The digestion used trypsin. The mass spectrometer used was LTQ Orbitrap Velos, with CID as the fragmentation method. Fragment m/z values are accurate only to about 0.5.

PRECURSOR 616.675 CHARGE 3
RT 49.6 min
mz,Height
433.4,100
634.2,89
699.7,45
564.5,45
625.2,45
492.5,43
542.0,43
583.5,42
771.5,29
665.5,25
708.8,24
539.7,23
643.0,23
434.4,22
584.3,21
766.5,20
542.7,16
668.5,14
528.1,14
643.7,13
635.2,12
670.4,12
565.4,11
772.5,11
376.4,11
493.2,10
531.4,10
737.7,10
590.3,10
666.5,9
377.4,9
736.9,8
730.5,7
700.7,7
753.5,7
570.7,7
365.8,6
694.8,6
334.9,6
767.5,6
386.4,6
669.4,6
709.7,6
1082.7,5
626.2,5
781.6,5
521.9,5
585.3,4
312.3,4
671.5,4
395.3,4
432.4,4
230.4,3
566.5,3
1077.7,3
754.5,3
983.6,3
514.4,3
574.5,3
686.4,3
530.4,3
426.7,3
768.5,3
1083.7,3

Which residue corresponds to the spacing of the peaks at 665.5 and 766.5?
Between the peaks lies a gap of 101.0, matching threonine (T), for which the residue mass is 101.0.

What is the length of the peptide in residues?
The peptide has 13 residues.

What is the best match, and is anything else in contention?
(tmt)-HFGVTPDVTTMGK(tmt), almost certain

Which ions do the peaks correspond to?
| m/z | ion |
|---|---|
| 376.4 | y1 |
| 386.4 | b5++ |
| 433.4 | y2 |
| 434.4 | y2 isotope |
| 492.5 | b7++ |
| 514.4 | b2 |
| 530.4 | y8-H2O++ |
| 539.7 | y8++ |
| 542.0 | b8++ |
| 564.5 | y3 |
| 565.4 | y3 isotope |
| 583.5 | b9-H2O++ |
| 590.3 | y9++ |
| 634.2 | b10-H2O++ |
| 643.0 | b10++ |
| 665.5 | y4 |
| 666.5 | y4 isotope |
| 670.4 | b4 |
| 671.5 | b4 isotope |
| 699.7 | b11-H2O++ |
| 708.8 | b11++ |
| 736.9 | b12++ |
| 753.5 | b5-H2O |
| 754.5 | b5-H2O isotope |
| 766.5 | y5 |
| 767.5 | y5 isotope |
| 771.5 | b5 |
| 772.5 | b5 isotope |
| 983.6 | b7 |
| 1077.7 | y8 |
| 1082.7 | b8 |
| 1083.7 | b8 isotope |

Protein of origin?
glutamate-1-semialdehyde 2,1-aminomutase (PECAL_2P07210, A0A8J2WTI9), residues 280 to 292.

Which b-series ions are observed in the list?
b2, b4, b5, b7, b8, b10, b11 and b12.

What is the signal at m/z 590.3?
The peak at m/z 590.3 comes from y9++, that is, the last 9 residues (TPDVTTMGK), charge 2+.

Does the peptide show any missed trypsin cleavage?
No.